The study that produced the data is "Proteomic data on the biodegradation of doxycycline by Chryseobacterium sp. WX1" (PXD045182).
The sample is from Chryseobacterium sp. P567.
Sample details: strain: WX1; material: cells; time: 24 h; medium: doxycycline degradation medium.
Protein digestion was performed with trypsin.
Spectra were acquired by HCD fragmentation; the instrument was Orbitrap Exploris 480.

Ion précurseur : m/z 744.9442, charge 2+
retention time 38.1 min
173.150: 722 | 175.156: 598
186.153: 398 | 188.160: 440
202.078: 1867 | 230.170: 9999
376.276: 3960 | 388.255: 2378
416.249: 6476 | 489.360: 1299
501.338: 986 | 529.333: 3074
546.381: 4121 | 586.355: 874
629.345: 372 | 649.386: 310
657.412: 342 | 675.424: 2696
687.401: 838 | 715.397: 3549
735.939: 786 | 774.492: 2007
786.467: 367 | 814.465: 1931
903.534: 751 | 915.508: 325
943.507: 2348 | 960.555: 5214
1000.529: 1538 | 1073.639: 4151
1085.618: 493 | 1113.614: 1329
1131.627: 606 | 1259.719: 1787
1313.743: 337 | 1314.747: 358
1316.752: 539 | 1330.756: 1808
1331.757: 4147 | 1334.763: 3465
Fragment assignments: y1 (376.276), y2 (489.360), y3 (546.381), y4 (675.424), y5 (774.492), y6 (903.534), y7 (960.555), y8 (1073.639), b1 (416.249), b2 (529.333), b3 (586.355), b4 (715.397), b5 (814.465), b6 (943.507), b7 (1000.529), b8 (1113.614), y4-H2O (657.412), a1 (388.255), a2 (501.338), a4 (687.401), a5 (786.467), a6 (915.508), a8 (1085.618), precursor-H2O++ (735.939), tag ion (230.170)
What it could be:
- (+229.16)-WIGEVEGLK(+229.16) (prob. 0.99)
Chemical formula: C64[13C]8H115N13[15N]2O18; Precursor error: -1.0 ppm; Explained intensity: 78%; Bonds covered: 8 of 8; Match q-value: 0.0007